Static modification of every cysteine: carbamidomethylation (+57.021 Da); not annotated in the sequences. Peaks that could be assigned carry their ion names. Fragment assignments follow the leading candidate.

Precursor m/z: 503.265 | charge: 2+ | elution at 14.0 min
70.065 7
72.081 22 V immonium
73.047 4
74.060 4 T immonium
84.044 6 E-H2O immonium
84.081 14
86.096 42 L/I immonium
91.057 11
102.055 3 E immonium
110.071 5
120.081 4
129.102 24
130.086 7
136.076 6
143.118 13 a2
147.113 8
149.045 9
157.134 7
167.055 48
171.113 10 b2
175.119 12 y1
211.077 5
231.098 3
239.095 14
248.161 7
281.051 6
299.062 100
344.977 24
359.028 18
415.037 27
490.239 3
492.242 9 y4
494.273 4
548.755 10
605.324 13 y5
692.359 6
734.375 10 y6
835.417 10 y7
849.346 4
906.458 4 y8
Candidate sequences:
  VATEISTER, confident
Modified residues: none
Matched intensity: 29%
Cleavages seen: 6 of 8
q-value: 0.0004
Protein match: Apolipoprotein B-100 (APOB, P04114)
Residues: 199-207
Specificity: one end was not made by the enzyme
Stretches of unproven order: S6-E8

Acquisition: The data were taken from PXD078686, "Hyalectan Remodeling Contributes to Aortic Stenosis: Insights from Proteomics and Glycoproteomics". The biological material was derived from Homo sapiens. Sample conditions: material: aortic valve leaflet; extract: 4 M guanidine hydrochloride extract (core matrisome), deglycosylated. The proteins were cleaved with trypsin. The instrument was Q Exactive HF, and the fragmentation method was HCD.